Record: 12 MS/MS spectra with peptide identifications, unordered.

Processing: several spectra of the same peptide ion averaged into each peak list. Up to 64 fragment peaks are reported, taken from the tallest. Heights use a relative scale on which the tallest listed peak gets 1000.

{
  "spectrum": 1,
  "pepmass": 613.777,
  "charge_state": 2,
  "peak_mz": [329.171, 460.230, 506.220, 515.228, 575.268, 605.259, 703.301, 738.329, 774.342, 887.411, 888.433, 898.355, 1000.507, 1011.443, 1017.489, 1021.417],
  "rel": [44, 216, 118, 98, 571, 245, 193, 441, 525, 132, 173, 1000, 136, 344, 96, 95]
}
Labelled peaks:
  575.27 y5
  738.33 y6 +Y
  898.36 y7 +C(+57.02)
  1011.44 y8 +I
  506.22 y8^2
  329.17 b3 +TNI
  605.26 parent-NH3^2
Shortlist:
#1 TNIC(+57.02)YN(+0.98)AVDR	90%
Monoisotopic mass: 1225.5397 Da
Share of listed intensity explained: 62%
Stretches of unproven order: T1-N2, N6-R10

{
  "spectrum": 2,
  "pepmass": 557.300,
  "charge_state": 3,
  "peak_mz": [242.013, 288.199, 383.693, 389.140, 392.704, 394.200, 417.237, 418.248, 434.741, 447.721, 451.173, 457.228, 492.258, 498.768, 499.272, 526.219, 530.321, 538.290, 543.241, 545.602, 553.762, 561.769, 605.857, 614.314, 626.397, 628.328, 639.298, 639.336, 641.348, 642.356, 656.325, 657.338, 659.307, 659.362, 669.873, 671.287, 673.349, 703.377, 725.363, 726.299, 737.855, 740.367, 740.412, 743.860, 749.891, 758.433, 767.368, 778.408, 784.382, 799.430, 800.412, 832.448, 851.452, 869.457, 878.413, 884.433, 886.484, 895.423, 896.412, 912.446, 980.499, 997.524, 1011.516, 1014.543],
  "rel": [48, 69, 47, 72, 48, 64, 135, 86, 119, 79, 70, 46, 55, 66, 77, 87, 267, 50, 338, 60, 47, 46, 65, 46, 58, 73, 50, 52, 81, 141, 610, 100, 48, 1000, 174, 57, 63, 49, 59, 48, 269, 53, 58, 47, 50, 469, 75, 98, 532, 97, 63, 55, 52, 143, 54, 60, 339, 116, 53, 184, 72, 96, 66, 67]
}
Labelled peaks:
  288.20 y2 +LR
  417.24 y3 +E
  530.32 y4 +I
  659.36 y5 +E
  758.43 y6 +V
  886.48 y7 +Q
  1014.54 y8 +Q
  543.24 b4
  656.33 b5 +L
  784.38 b6 +Q
  912.45 b7 +Q
  1011.52 b8 +V
  641.35 y5-H2O
  740.41 y6-H2O
  869.46 y7-NH3
  434.74 y7-H2O^2
  997.52 y8-NH3
  498.77 y8-H2O^2
  526.22 b4-NH3
  639.30 b5-NH3
  767.37 b6-NH3
  383.69 b6-H2O^2
  895.42 b7-NH3
  447.72 b7-H2O^2
  561.77 b9-H2O^2
  628.33 a5
  884.43 a7
  499.27 y8-H2O^2+i
  657.34 b5+i
  896.41 b7-NH3+i
Shortlist:
#1 QREELQQVEIELR	99%
Monoisotopic mass: 1668.8795 Da
Share of listed intensity explained: 70%
Stretches of unproven order: Q1-E4, L12-R13

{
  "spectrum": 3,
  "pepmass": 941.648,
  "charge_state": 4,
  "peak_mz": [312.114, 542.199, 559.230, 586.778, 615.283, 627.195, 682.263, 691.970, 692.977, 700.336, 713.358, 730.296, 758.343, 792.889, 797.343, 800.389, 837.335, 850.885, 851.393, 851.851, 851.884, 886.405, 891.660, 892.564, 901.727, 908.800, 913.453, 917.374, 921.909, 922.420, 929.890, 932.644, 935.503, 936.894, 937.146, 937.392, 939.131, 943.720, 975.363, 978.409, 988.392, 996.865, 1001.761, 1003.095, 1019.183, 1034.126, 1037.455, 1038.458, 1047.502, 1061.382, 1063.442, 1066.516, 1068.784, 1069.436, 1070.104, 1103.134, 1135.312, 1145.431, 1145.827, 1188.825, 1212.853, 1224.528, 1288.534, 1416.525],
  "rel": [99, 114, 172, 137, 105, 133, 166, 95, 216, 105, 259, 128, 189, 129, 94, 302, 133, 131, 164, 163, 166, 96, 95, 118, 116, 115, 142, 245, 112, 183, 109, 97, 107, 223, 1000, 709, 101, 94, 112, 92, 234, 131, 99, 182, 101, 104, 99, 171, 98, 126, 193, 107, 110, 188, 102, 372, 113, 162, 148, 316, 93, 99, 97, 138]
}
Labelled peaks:
  713.36 y7
  800.39 y8 +S
  700.34 y13^2
  850.89 y15^2 +WD
  886.41 y16^2 +A
  921.91 y17^2 +A
  1037.46 y19^2 +C(+57.02)A
  691.97 y19^3
  1188.83 y32^3
  559.23 b5
  996.87 b18^2
  312.11 b3-NH3
  542.20 b5-NH3
  937.15 parent-H2O^4
  937.39 parent-NH3^4
  851.39 y15^2+i
  851.88 y15^2+2i
  922.42 y17^2+i
Shortlist:
#1 QAEETC(+57.02)ADDQK(+42.01)GDAEC(+57.02)AAAWDEVEELSATASHAR	85%
#2 (+42.01)-QAEETC(+57.02)ADDQKGDAEC(+57.02)AAAWDEVEELSATASHAR	5%
Monoisotopic mass: 3762.5646 Da
Share of listed intensity explained: 40%
Stretches of unproven order: Q1-A2, E3-T5, C6-E15, C16-A17, W20-D21, E22-L26, A28-R34

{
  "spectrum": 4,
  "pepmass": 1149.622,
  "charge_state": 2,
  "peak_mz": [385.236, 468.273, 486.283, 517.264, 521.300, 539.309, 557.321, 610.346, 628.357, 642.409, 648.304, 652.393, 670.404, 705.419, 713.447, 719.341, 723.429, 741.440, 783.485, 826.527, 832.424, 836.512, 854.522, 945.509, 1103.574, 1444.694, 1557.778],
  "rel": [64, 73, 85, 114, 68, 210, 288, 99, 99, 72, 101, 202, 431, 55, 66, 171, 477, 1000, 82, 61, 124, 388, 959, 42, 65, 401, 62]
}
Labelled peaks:
  517.26 y4
  648.30 y5 +M
  719.34 y6 +A
  832.42 y7 +L
  945.51 y8 +I
  1103.57 y10 +GT
  1444.69 y13 +PED
  1557.78 y14 +L
  385.24 b4
  486.28 b5 +T
  557.32 b6 +A
  670.40 b7 +L
  741.44 b8 +A
  854.52 b9 +L
  468.27 b5-H2O
  539.31 b6-H2O
  652.39 b7-H2O
  723.43 b8-H2O
  836.51 b9-H2O
  642.41 a7
  713.45 a8
  826.53 a9
Shortlist:
#1 SLLATALALPEDGTILAMDINR	99%
Monoisotopic mass: 2297.2301 Da
Share of listed intensity explained: 93%
Stretches of unproven order: S1-A4, P10-D12, G13-T14, D19-R22

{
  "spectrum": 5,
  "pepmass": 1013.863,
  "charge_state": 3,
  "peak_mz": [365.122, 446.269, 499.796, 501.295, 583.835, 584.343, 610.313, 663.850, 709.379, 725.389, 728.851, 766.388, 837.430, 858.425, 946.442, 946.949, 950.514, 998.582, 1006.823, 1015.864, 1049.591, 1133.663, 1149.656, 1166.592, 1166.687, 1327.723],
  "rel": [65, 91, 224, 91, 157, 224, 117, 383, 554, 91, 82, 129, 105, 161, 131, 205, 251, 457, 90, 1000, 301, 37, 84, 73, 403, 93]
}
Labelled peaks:
  446.27 y4
  998.58 y10
  499.80 y10^2
  1166.69 y12 +PA
  583.84 y12^2
  663.85 y13^2 +C(+57.02)
  946.44 y18^2
  610.31 b7
  709.38 b8 +V
  766.39 b9 +G
  837.43 b10 +A
  950.51 b11 +L
  1049.59 b12 +V
  1149.66 y12-NH3
  365.12 internal GFC(+57.02)
  584.34 y12^2+i
  946.95 y18^2+i
Shortlist:
#1 TGVPPSAVGALVVNC(+57.02)SGFC(+57.02)PAPSLAAIIASR	90%
Monoisotopic mass: 3038.5681 Da
Share of listed intensity explained: 69%
Stretches of unproven order: T1-A7, N14-F18, P20-A21, P22-I27, I28-R31

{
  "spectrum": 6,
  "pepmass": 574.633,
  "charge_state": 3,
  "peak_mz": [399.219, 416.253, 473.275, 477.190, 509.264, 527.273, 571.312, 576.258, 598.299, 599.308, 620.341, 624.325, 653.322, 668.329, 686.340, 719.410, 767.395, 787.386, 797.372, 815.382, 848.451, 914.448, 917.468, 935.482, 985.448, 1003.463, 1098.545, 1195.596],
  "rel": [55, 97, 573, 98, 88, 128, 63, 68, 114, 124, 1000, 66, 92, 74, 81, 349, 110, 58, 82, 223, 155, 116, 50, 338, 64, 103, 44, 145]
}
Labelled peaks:
  416.25 y3 +LQR
  473.28 y4 +G
  620.34 y5 +F
  719.41 y6 +V
  848.45 y7 +E
  935.48 y8 +S
  1098.55 y9 +Y
  1195.60 y10 +P
  598.30 y10^2
  767.40 y13^2 +PLQ
  399.22 b4
  527.27 b5 +Q
  624.33 b6 +P
  787.39 b7 +Y
  1003.46 b9 +SE
  917.47 y8-H2O
  653.32 y11-H2O^2
  509.26 b5-H2O
  985.45 b9-H2O
  477.19 internal PYSE
  576.26 internal PYSEV
  599.31 internal PLQPY
  686.34 internal PLQPYS
Shortlist:
#1 STPLQPYSEVFGLQR	99%
Monoisotopic mass: 1720.8784 Da
Share of listed intensity explained: 88%
Stretches of unproven order: S1-T2, P3-L4, L13-R15

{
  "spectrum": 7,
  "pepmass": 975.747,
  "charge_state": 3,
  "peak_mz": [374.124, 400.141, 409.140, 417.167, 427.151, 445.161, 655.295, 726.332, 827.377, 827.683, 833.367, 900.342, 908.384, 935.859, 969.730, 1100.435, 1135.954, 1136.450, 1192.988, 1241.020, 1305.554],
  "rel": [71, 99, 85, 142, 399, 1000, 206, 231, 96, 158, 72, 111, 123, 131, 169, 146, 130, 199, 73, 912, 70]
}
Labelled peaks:
  1100.44 y9
  900.34 y15^2
  935.86 y16^2 +A
  1135.95 y20^2
  1241.02 y22^2 +PL
  908.38 y26^3
  374.12 b5
  445.16 b6 +A
  655.30 b8 +PL
  726.33 b9 +A
  827.38 b10 +T
  833.37 b18^2
  1136.45 b23^2
  1192.99 b24^2 +I
  427.15 b6-H2O
  417.17 a6
  969.73 parent-H2O^3
Shortlist:
#1 SDGGGAPLATDIAN(+0.98)GHMVC(+57.02)GC(+57.02)DNIAYC(+57.02)K	85%
Monoisotopic mass: 2924.2197 Da
Share of listed intensity explained: 91%
Stretches of unproven order: S1-D2, P7-L8, D11-I12, N14-V18, G20-N23, A25-K28

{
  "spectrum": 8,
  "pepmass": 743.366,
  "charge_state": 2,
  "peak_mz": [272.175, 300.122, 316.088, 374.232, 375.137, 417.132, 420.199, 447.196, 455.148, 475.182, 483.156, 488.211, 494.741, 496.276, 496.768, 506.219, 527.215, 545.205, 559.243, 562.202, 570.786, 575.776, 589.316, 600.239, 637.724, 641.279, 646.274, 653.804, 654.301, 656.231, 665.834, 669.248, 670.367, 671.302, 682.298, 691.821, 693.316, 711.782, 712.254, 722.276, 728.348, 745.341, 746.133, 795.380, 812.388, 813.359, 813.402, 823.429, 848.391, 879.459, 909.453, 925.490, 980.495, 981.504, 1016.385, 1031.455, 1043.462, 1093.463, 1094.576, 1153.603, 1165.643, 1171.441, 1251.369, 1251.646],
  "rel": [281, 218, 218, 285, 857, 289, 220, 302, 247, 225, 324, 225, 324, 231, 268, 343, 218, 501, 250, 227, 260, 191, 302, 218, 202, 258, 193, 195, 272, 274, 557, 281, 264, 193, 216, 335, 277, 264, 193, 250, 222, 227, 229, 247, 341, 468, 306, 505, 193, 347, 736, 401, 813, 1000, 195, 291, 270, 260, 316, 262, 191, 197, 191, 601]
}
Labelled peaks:
  909.45 y8
  980.50 y9 +A
  1251.65 y12 +SAL
  506.22 b5
  1093.46 b11
  488.21 b5-H2O
  559.24 b6-H2O
  646.27 b7-H2O
  981.50 y9+i
Shortlist:
#1 SM(+15.99)SALASESNVFVK	90%
Monoisotopic mass: 1484.7181 Da
Share of listed intensity explained: 22%
Stretches of unproven order: S1-M2, S3-L5, S7-V11, F12-K14

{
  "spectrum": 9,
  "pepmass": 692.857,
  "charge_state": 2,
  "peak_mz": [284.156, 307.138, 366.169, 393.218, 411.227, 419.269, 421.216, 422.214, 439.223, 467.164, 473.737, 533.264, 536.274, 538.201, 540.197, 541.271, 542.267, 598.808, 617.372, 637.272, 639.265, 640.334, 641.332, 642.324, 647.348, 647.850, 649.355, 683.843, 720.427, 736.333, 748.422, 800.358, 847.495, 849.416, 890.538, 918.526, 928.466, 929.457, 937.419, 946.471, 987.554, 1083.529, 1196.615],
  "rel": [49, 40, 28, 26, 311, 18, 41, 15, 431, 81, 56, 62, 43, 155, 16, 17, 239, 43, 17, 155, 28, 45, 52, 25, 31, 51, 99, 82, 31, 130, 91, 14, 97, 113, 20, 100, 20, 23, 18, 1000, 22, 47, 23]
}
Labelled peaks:
  307.14 y2 +C(+57.02)K
  467.16 y3 +C(+57.02)
  538.20 y4 +A
  637.27 y5 +V
  736.33 y6 +V
  849.42 y7 +L
  946.47 y8 +P
  473.74 y8^2
  1083.53 y9 +H
  542.27 y9^2
  1196.62 y10 +L
  598.81 y10^2
  642.32 y11^2 +S
  439.22 b4
  536.27 b5 +P
  649.36 b6 +L
  748.42 b7 +V
  847.50 b8 +V
  918.53 b9 +A
  284.16 b3-H2O
  421.22 b4-H2O
  411.23 a4
  720.43 a7
  890.54 a9
  683.84 parent-H2O^2
  640.33 internal PLVVAC(+57.02)
  422.21 b4-H2O+i
Shortlist:
#1 TSLHPLVVAC(+57.02)C(+57.02)K	99%
Monoisotopic mass: 1383.7003 Da
Share of listed intensity explained: 89%
Stretches of unproven order: C11-K12

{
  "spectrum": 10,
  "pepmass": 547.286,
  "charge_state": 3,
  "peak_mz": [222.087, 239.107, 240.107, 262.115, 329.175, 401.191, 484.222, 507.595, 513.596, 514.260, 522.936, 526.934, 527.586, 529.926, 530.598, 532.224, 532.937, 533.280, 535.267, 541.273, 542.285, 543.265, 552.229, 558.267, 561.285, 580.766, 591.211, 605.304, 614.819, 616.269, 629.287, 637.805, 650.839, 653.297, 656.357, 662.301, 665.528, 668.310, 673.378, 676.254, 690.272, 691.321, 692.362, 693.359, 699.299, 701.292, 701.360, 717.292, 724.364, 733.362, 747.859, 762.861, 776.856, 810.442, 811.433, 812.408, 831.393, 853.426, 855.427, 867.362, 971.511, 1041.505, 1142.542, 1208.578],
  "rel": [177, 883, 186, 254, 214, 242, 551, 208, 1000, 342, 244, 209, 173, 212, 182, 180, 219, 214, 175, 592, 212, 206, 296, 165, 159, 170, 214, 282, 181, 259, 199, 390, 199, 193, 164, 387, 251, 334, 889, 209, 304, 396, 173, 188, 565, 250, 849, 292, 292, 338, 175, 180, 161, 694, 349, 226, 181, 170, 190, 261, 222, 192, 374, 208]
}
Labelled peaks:
  673.38 y6
  810.44 y7 +H
  650.84 y11^2
  701.36 y12^2 +T
  513.60 y13^3 +H
  239.11 b2 +TH
  717.29 b6
  484.22 b8^2 +LH
  1208.58 b10 +LQ
  662.30 b11^2 +N(+0.98)
  543.27 y5-NH3
  656.36 y6-NH3
  692.36 y12-H2O^2
  552.23 b5-H2O
  699.30 b6-H2O
  653.30 b11-H2O^2
  541.27 parent-H2O^3
  240.11 b2+i
  811.43 y7+i
Shortlist:
#1 THTETFLHLQN(+0.98)GIK	98%
Monoisotopic mass: 1638.8366 Da
Share of listed intensity explained: 46%
Stretches of unproven order: E4-F6, L9-Q10, G12-K14

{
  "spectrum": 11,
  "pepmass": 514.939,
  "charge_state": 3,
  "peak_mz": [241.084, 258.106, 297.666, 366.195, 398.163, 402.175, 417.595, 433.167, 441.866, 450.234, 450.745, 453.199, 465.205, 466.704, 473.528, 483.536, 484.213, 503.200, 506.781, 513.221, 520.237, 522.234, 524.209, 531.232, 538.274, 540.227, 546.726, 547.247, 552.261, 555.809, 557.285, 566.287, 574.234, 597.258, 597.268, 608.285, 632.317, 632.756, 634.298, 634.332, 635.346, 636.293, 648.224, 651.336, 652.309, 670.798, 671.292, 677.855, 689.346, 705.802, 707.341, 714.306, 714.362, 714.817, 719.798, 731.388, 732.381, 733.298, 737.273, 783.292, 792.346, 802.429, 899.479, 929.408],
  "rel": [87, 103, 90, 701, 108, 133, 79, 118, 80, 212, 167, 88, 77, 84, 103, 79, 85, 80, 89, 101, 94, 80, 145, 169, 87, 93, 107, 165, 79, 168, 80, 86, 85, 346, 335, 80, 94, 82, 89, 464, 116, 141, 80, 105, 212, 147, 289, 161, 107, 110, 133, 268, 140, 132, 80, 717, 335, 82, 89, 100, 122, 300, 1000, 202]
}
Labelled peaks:
  634.33 y5
  731.39 y6 +P
  366.20 y6^2
  802.43 y7 +A
  899.48 y8 +P
  450.23 y8^2
  506.78 y9^2 +I
  677.86 y13^2
  531.23 b6
  714.36 y6-NH3
  258.11 b3-H2O
  513.22 b6-H2O
  635.35 y5+i
  732.38 y6+i
Shortlist:
#1 STSSAPIPAPPQRPH	90%
Monoisotopic mass: 1541.7950 Da
Share of listed intensity explained: 43%
Stretches of unproven order: S1-T2, S3-P6, P11-H15

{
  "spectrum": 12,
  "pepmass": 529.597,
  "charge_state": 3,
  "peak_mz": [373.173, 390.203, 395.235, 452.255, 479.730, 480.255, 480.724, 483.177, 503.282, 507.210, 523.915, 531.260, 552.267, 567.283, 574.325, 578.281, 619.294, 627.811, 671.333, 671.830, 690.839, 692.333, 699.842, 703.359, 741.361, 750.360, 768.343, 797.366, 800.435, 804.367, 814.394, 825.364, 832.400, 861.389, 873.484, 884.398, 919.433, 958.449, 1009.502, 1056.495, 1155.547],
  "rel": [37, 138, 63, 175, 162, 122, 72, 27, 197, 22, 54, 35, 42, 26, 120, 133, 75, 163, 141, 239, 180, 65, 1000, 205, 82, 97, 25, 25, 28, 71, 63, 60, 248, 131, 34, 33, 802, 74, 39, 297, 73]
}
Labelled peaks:
  390.20 y3 +QSR
  503.28 y4 +I
  574.33 y5 +A
  703.36 y6 +E
  832.40 y7 +E
  919.43 y8 +S
  1056.50 y9 +H
  1155.55 y10 +V
  578.28 y10^2
  627.81 y11^2 +V
  671.33 y12^2 +S
  699.84 y13^2 +G
  750.36 y14^2 +T
  531.26 b6
  884.40 b9 +HSE
  507.21 b10^2 +E
  373.17 y3-NH3
  814.39 y7-H2O
  619.29 y11-NH3^2
  690.84 y13-H2O^2
  741.36 y14-H2O^2
  523.92 parent-NH3^3
  483.18 internal HSEE
Shortlist:
#1 STGSVVHSEEAIQSR	99%
Monoisotopic mass: 1585.7696 Da
Share of listed intensity explained: 74%
Stretches of unproven order: Q13-R15

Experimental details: The analysed material came from Zea mays. Fragmentation = CID.